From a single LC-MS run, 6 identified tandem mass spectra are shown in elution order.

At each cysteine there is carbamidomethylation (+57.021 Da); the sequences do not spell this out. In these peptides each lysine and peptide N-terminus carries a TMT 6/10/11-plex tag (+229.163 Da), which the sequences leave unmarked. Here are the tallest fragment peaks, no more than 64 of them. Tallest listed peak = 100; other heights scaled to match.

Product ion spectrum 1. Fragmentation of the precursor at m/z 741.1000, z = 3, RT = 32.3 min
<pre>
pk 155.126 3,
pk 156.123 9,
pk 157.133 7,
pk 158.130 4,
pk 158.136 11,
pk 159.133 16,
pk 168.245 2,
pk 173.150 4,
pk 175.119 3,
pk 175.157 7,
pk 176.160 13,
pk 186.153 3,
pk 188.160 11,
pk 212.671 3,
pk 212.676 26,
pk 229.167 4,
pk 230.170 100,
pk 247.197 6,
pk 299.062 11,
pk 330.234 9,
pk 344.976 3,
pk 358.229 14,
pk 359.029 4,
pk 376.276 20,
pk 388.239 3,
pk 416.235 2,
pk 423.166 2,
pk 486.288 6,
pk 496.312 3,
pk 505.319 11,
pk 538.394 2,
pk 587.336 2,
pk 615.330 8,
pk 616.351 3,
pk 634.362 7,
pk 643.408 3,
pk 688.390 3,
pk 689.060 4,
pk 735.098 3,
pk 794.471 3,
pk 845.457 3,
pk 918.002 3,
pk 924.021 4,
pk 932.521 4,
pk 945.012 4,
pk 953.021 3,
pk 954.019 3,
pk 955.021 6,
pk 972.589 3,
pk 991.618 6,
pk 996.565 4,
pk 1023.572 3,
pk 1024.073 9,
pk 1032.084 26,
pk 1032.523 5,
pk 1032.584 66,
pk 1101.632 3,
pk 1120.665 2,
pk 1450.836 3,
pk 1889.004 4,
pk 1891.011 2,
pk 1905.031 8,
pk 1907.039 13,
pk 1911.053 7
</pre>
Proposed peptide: QQEKEEKEEK, 0.99
Precursor mass error: +0.4 ppm
Share of listed intensity explained: 38%
Assigned peaks: 376.276 y1+, 505.319 y2+, 634.362 y3+, 991.618 y4+, 496.312 y4++, 1120.665 y5+, 358.229 b1+, 486.288 b2+, 615.330 b3+, 972.589 b4+, 1101.632 b5+, 794.471 b7++, 616.351 y3-H2O+, 924.021 y9-NH3++, 330.234 a1+, 587.336 a3+, 735.098 precursor-H2O+++, 230.170 tag ion

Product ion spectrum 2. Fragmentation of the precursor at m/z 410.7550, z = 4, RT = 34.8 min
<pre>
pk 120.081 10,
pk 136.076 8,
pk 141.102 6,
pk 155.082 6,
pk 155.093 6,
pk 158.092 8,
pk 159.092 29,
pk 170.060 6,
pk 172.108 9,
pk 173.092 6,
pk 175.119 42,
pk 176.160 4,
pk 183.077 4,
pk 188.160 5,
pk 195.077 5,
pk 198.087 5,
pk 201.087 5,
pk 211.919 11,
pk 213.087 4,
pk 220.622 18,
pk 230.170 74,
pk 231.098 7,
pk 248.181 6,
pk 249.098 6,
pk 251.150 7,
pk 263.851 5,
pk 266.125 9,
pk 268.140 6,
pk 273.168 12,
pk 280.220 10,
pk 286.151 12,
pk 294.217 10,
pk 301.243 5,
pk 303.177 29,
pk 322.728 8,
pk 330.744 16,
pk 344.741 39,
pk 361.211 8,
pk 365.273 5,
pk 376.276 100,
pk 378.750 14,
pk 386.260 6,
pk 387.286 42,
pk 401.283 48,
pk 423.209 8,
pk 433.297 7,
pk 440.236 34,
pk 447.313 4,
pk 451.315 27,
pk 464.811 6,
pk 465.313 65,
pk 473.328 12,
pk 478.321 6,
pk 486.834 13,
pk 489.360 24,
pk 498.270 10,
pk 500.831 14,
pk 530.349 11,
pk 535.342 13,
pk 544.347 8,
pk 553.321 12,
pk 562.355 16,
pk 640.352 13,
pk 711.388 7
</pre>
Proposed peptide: KTLQASLHQR, 0.99
Precursor mass error: -1.6 ppm
Share of listed intensity explained: 46%
Assigned peaks: 175.119 y1+, 303.177 y2+, 440.236 y3+, 220.622 y3++, 553.321 y4+, 640.352 y5+, 711.388 y6+, 294.217 b1++, 344.741 b2++, 401.283 b3++, 465.313 b4++, 500.831 b5++, 544.347 b6++, 158.092 y1-NH3+, 286.151 y2-NH3+, 423.209 y3-NH3+, 535.342 b6-H2O++, 230.170 tag ion

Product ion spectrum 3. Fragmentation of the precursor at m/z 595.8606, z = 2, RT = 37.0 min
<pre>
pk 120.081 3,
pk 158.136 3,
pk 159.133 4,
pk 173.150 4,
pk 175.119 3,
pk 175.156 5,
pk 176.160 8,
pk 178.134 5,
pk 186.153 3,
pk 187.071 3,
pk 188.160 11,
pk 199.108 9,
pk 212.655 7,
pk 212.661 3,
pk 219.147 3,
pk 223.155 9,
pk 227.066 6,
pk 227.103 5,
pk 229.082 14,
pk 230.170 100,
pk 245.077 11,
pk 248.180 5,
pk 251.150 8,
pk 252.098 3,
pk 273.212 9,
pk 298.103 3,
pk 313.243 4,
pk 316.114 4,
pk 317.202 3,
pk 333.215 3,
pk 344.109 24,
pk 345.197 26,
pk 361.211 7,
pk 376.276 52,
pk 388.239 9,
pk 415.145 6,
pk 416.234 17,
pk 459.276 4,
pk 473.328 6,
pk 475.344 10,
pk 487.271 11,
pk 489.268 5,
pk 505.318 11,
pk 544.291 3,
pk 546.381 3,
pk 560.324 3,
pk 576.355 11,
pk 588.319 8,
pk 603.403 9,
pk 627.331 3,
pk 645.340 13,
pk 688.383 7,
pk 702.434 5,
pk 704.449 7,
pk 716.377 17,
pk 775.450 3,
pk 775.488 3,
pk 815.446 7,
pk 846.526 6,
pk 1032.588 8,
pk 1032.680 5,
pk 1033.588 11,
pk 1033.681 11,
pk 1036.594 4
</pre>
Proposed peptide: DAATGAVK, 0.99
Precursor mass error: -0.5 ppm
Share of listed intensity explained: 53%
Assigned peaks: 376.276 y1+, 475.344 y2+, 546.381 y3+, 603.403 y4+, 704.449 y5+, 775.488 y6+, 846.526 y7+, 345.197 b1+, 416.234 b2+, 487.271 b3+, 588.319 b4+, 645.340 b5+, 716.377 b6+, 815.446 b7+, 627.331 b5-H2O+, 317.202 a1+, 388.239 a2+, 459.276 a3+, 560.324 a4+, 688.383 a6+, 230.170 tag ion

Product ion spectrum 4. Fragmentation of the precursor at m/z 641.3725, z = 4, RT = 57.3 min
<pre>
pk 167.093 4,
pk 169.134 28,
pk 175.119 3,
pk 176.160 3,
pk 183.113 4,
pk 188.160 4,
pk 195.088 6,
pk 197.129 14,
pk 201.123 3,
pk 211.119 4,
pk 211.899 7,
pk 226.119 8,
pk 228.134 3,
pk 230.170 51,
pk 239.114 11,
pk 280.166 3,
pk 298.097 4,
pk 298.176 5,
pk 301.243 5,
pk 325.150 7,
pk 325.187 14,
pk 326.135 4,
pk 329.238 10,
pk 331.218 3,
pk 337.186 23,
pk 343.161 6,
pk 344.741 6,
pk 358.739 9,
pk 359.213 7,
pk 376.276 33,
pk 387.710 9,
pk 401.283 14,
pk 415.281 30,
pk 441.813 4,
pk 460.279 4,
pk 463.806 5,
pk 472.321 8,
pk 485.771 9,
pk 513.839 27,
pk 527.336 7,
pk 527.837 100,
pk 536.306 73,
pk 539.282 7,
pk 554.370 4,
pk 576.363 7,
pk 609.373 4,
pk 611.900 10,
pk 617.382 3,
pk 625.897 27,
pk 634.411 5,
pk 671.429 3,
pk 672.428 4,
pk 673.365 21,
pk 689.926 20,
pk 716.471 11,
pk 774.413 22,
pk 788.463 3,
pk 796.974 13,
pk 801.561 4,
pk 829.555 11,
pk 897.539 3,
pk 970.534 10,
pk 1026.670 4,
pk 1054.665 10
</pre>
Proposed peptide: EKLPQPVQVDPVTHCK, 0.99
Precursor mass error: +0.0 ppm
Share of listed intensity explained: 80%
Assigned peaks: 376.276 y1+, 536.306 y2+, 673.365 y3+, 337.186 y3++, 774.413 y4+, 387.710 y4++, 970.534 y6+, 485.771 y6++, 359.213 b1+, 716.471 b2+, 358.739 b2++, 829.555 b3+, 415.281 b3++, 463.806 b4++, 1054.665 b5+, 527.837 b5++, 576.363 b6++, 625.897 b7++, 689.926 b8++, 796.974 b10++, 617.382 b7-NH3++, 788.463 b10-NH3++, 331.218 a1+, 801.561 a3+, 1026.670 a5+, 169.134 int(PV-CO), 183.113 int(VT-H2O), 197.129 int(PV), 201.123 int(VT), 211.119 int(TH-CO), 226.119 int(PQ), 228.134 int(VQ), 239.114 int(TH), 280.166 int(PVT-H2O), 298.097 int(HC), 298.176 int(PVT), 325.187 int(QPV), 343.161 int(QVD), 539.282 int(PVQVD), 230.170 tag ion

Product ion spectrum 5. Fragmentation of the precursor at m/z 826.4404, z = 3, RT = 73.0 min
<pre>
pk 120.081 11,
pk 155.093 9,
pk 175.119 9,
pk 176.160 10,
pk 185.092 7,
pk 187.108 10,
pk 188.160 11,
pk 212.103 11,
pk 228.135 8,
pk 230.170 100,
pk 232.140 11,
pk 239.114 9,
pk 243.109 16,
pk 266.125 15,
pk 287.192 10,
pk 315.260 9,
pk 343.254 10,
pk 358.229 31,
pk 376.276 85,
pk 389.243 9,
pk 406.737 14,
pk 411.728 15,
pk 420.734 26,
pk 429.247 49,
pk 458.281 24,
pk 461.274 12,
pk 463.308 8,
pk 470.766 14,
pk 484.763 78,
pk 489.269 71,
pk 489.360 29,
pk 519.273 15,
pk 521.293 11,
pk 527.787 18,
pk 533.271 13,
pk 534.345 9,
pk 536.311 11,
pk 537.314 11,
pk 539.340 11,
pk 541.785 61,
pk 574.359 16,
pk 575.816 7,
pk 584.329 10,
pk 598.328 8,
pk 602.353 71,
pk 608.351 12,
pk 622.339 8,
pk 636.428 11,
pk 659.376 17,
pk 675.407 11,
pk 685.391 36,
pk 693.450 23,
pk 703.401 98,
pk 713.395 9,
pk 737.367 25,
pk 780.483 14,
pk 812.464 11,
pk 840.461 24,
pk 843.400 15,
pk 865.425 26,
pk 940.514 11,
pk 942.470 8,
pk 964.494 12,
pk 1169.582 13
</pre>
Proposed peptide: GAMITHQNIINDCSGFIK, 0.99
Precursor mass error: +0.9 ppm
Share of listed intensity explained: 69%
Assigned peaks: 376.276 y1+, 489.360 y2+, 636.428 y3+, 693.450 y4+, 780.483 y5+, 940.514 y6+, 1169.582 y8+, 287.192 b1+, 358.229 b2+, 489.269 b3+, 602.353 b4+, 703.401 b5+, 840.461 b6+, 420.734 b6++, 484.763 b7++, 541.785 b8++, 598.328 b9++, 519.273 y7-H2O++, 685.391 b5-H2O+, 411.728 b6-H2O++, 533.271 b8-NH3++, 461.274 a3+, 574.359 a4+, 675.407 a5+, 812.464 a6+, 228.135 int(NI), 239.114 int(TH), 243.109 int(QN), 266.125 int(HQ), 120.081 imm. F, 230.170 tag ion

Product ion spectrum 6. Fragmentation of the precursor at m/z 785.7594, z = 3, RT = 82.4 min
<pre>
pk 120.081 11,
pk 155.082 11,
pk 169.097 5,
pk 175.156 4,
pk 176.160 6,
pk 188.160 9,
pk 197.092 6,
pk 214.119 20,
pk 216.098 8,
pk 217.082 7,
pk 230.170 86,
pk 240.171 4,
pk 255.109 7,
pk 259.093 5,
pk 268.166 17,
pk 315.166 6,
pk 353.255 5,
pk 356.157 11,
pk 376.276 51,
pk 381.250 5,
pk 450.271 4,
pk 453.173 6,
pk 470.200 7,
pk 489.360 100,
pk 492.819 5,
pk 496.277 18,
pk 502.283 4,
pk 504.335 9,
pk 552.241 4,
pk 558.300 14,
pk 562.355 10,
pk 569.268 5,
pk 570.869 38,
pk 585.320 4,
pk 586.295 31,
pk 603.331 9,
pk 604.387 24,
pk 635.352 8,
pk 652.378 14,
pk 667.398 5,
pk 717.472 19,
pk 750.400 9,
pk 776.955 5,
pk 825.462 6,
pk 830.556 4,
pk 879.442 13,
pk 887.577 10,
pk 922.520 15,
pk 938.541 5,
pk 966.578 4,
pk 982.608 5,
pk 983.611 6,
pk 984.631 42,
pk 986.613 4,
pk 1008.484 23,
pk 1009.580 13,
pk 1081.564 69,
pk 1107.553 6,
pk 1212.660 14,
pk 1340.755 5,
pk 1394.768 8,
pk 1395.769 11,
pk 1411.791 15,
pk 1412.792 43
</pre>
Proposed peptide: NASTFEEVVQVPSAYQK, 0.99
Precursor mass error: +1.7 ppm
Share of listed intensity explained: 26%
Assigned peaks: 376.276 y1+, 504.335 y2+, 667.398 y3+, 825.462 y5+, 922.520 y6+, 502.283 b3+, 603.331 b4+, 750.400 b5+, 879.442 b6+, 1008.484 b7+, 1107.553 b8+, 585.320 b4-H2O+, 120.081 imm. F, 230.170 tag ion

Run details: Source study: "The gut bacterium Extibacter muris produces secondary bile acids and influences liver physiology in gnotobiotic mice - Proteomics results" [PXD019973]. Sample: Mus musculus. Digestion enzyme: trypsin. The data come from Q Exactive HF.